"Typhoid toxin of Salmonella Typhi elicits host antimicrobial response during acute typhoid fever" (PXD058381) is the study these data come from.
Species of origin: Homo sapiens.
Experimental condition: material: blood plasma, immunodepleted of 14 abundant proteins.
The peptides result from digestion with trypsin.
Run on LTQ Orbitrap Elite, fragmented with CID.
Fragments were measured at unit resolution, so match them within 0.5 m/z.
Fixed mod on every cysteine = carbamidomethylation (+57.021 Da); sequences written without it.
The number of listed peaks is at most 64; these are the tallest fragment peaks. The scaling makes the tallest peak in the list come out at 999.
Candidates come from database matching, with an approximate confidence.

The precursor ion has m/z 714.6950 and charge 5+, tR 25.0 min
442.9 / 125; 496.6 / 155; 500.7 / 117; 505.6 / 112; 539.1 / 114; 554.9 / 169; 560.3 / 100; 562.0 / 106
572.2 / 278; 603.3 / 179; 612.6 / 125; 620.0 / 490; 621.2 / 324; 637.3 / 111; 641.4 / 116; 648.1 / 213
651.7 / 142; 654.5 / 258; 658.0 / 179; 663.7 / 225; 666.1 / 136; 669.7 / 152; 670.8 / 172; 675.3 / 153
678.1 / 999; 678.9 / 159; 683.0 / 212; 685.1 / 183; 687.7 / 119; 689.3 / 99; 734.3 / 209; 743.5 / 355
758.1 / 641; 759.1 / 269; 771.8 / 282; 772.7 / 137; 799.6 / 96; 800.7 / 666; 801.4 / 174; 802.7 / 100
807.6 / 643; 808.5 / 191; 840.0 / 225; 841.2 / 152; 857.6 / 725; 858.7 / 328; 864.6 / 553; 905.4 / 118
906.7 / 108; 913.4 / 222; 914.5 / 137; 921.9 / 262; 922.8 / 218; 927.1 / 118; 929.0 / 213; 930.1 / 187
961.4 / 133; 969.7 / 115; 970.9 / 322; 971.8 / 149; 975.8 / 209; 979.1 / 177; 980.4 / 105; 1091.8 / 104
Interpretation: NCETHKDDQLICVNENGGCEQYCSDHTGTK
Assignment confidence: 99%
Elemental formula: C140H217N45O57S4
Precursor mass error: +1.1 ppm
Matched intensity: 36%
Bond coverage: 8 of 29
Protein: Coagulation factor VII (F7, P08709)
Organism: Homo sapiens
Neutral mass: 3568.439 Da
Peaks accounted for:
m/z 500.7: b8^2+
m/z 620.0: b15^3+
m/z 678.1: b11^2+
m/z 743.5: y12^2+
m/z 758.1: b12^2+
m/z 807.6: b13^2+
m/z 857.6: y15^2+ or y22^3+
m/z 864.6: b14^2+
m/z 905.4: y8
m/z 921.9: y16^2+
m/z 929.0: b15^2+
m/z 979.1: y17^2+